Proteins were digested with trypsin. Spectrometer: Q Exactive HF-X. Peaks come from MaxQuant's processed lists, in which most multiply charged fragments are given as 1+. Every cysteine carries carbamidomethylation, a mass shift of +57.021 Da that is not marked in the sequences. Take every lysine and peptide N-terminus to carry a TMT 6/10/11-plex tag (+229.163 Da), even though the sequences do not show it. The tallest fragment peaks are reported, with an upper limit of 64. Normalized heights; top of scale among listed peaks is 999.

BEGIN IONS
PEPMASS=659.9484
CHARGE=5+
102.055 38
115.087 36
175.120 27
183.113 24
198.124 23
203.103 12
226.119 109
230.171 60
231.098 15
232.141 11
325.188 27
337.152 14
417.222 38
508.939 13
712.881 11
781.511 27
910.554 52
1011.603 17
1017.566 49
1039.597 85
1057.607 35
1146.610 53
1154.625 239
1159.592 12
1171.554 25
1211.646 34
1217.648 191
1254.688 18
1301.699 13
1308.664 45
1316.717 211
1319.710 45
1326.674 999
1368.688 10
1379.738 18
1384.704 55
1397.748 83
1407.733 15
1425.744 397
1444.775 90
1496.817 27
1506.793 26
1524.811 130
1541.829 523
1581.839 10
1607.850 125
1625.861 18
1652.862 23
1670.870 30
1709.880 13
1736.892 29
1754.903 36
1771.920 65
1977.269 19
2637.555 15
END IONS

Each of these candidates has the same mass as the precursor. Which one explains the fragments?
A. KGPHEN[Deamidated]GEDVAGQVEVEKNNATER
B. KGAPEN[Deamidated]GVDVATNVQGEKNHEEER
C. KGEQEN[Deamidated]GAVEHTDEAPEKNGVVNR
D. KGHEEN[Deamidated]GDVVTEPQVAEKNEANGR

Chosen: D (KGHEEN[Deamidated]GDVVTEPQVAEKNEANGR). For the b and y ions, the match counts are 1 for A, 1 for B, 1 for C and 22 for D.

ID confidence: 99%
Annotated peaks: {"Imm-E": 102.055, "y1": 175.120, "internal PQ-CO": 198.124, "internal TE-CO": 203.103, "internal PQ": 226.119, "intact tag": 230.171, "internal TE": 231.098, "y2": 232.141, "internal PQV": 325.188, "y4": 417.222, "b10³⁺": 508.939, "b3": 781.511, "b4": 910.554, "a5": 1011.603, "y7": 1017.566, "b5": 1039.597, "y8": 1146.610, "b6": 1154.625, "b7": 1211.646, "y9": 1217.648, "b8-H2O": 1308.664, "y10": 1316.717, "b8": 1326.674, "a9": 1397.748, "b9-H2O": 1407.733, "b9": 1425.744, "y11": 1444.775, "a10": 1496.817, "b10-H2O": 1506.793, "b10": 1524.811, "y12": 1541.829, "b11-H2O": 1607.850, "b11": 1625.861, "y13-H2O": 1652.862, "y13": 1670.870, "b12-H2O": 1736.892, "b12": 1754.903, "y14": 1771.920}